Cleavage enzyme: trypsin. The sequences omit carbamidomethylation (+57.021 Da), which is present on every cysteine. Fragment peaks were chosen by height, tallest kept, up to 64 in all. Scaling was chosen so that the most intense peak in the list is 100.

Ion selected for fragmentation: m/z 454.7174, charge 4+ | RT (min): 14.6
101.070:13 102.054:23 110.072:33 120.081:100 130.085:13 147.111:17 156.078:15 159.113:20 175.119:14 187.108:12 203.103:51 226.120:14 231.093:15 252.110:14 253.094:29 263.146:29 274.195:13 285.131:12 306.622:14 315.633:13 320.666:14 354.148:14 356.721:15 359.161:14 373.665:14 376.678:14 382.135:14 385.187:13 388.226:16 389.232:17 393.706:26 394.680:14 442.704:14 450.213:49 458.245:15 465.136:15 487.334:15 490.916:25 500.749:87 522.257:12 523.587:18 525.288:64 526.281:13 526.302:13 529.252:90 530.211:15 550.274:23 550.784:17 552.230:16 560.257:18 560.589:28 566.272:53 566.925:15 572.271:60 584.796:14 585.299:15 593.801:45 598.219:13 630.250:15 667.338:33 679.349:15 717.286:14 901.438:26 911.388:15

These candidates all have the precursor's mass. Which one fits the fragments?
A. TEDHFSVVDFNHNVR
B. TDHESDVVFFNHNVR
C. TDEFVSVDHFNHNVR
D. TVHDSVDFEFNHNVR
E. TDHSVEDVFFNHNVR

The peptide is TEDHFSVVDFNHNVR (A). Ion types: b and y; matched: 16 for A, 8 for B, 7 for C, 6 for D and 7 for E.

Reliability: 0.99
Peak labels: {"102.054": "Imm-E", "110.072": "Imm-H", "120.081": "Imm-F", "159.113": "int SV-CO", "175.119": "y1", "187.108": "int SV", "203.103": "a2", "231.093": "b2", "252.110": "int NH", "253.094": "int DH", "263.146": "y4²⁺", "306.622": "b5-H2O²⁺", "315.633": "b5²⁺", "382.135": "int EDH", "385.187": "y6-NH3²⁺", "388.226": "y3", "393.706": "y6²⁺", "442.704": "y7-NH3²⁺", "450.213": "prec-H2O⁴⁺", "490.916": "y12³⁺", "500.749": "y8²⁺", "525.288": "y4", "529.252": "y13³⁺", "572.271": "y14³⁺", "584.796": "y10-H2O²⁺", "585.299": "y10-NH3²⁺", "593.801": "y10²⁺", "630.250": "b5", "667.338": "y11²⁺", "717.286": "b6", "901.438": "y7"}